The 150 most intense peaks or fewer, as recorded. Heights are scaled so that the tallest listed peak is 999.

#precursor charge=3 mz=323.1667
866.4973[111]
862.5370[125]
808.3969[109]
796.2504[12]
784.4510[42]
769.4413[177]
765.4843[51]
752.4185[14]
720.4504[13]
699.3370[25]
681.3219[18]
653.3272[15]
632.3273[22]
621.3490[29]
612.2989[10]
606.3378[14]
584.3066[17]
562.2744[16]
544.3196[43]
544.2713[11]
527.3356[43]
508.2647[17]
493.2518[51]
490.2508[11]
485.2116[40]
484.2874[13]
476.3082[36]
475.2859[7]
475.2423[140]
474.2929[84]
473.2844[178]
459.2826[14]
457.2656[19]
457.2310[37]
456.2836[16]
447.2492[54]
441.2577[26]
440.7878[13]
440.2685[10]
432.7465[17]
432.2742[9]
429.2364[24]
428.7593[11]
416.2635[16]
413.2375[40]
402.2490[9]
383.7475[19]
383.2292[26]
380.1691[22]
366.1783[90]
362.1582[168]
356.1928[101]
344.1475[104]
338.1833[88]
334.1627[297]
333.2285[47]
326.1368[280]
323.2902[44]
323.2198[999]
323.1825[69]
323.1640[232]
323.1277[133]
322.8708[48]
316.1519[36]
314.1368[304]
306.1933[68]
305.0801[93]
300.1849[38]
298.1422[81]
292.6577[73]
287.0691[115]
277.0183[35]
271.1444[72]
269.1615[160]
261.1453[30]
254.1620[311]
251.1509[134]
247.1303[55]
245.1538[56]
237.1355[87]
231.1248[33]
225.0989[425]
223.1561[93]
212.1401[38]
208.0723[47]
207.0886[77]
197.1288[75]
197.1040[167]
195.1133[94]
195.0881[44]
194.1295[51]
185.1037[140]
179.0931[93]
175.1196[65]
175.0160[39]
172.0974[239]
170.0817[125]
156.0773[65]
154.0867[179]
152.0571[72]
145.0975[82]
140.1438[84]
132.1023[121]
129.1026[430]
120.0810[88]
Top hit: HSHIHSHL, 0.99
PTMs: none | Molecular formula: C42H62N16O11 | Bonds covered: 6 of 7 | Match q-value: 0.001 | Measured neutral mass: 966.478 Da
Peak identities:
b2 225.0989
a3 334.1627
b3 362.1582
a2 197.1040
y2 269.1615
b4 475.2423
y2-18 251.1509
y1 132.1023
b3-18 344.1475
y3 356.1928
y3-18 338.1833
b2-18 207.0886
y4^2 247.1303
a4 447.2492
y4 493.2518
b4-18 457.2310
b6 699.3370
b6-18 681.3219
a5 584.3066
y5 606.3378
b5 612.2989

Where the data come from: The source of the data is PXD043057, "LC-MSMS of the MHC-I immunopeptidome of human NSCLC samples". The analysed material came from Homo sapiens. Recorded for this sample: material: lung tumor tissue; clinical group: non-small cell lung carcinoma; extract: MHC class I immunoprecipitation (W6/32), eluted peptides. Protease treatment was omitted before the peptides were measured. Acquired on orbitrap.